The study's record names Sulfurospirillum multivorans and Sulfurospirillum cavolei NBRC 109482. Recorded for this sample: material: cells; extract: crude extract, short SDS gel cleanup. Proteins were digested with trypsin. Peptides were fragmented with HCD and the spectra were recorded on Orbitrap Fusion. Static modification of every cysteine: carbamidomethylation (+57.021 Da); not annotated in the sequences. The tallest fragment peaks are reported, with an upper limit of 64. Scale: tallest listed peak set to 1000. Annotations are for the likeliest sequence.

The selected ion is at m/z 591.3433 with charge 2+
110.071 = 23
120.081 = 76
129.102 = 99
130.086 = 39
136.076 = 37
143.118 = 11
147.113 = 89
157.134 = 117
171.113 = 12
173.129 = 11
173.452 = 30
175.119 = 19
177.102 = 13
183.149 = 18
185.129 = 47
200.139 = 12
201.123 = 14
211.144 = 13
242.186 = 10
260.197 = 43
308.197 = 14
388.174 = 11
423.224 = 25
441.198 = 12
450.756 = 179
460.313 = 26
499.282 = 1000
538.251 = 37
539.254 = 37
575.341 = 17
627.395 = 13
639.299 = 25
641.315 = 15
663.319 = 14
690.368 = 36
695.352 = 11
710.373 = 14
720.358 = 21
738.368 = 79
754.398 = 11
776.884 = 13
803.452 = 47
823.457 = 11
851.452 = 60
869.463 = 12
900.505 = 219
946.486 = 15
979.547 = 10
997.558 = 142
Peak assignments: {"y1-H2O+": 129.102, "y1-NH3+": 130.086, "y1+": 147.113, "a2+": 157.134, "internal-TV-CO": 173.129, "internal-LP-CO": 183.149, "b2+": 185.129, "internal-TV": 201.123, "internal-LP": 211.144, "y2-H2O+": 242.186, "y2+": 260.197, "internal-LPP": 308.197, "internal-PPLD": 423.224, "internal-PLDD": 441.198, "y8++": 450.756, "y4+": 460.313, "y9++": 499.282, "internal-PPLDD": 538.251, "y5+": 575.341, "internal-PPLDDT": 639.299, "internal-PLDDTV": 641.315, "y6+": 690.368, "y7+": 803.452, "y8+": 900.505, "y9-H2O+": 979.547, "y9+": 997.558}
First choice: ALPPLDDTVLK, probability 0.99
Mods: none
Molecular formula: C54H92N12O17
Calculated monoisotopic mass: 1180.6703 Da
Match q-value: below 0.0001
Observed mass: 1180.672 Da
Residues whose order the peaks leave open: A1-L2, T8-V9